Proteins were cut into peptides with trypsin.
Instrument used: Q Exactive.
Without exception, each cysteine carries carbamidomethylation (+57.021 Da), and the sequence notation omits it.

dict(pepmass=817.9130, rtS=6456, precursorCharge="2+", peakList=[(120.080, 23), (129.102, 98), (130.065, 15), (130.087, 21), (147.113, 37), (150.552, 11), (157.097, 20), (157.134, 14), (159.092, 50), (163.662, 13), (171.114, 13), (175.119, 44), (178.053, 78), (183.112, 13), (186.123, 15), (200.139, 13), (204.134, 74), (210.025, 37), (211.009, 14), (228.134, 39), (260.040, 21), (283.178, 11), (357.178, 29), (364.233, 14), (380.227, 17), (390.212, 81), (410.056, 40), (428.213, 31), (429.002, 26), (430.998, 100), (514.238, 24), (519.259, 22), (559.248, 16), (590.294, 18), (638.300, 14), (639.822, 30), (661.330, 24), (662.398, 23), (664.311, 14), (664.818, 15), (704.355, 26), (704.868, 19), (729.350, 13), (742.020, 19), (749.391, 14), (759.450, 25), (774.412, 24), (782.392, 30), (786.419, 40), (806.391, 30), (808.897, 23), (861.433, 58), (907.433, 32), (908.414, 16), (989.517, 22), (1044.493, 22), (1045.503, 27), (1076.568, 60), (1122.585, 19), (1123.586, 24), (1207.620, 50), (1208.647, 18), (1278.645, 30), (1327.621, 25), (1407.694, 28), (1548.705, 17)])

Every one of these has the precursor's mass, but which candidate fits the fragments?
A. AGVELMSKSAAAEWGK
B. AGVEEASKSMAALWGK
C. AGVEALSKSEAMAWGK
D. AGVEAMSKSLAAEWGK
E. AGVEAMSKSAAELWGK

Candidate D, AGVEAMSKSLAAEWGK. Ion matches (b and y): 13 for A, 10 for B, 12 for C, 19 for D and 16 for E.

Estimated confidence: high, 99%
Fragment ions:
129.102: y1-H2O+
130.087: y1-NH3+
147.113: y1+
157.097: int(GV)
159.092: imm W
186.123: y2-H2O+
200.139: a3+
204.134: y2+
228.134: b3+
357.178: b4+
390.212: y3+
428.213: b5+
519.259: y4+
559.248: b6+
590.294: y5+
639.822: y12++
661.330: y6+
704.355: y13++
774.412: y7+
782.392: y15++
808.897: p-H2O++
861.433: y8+
1076.568: y10+
1207.620: y11+
1278.645: y12+
1407.694: y13+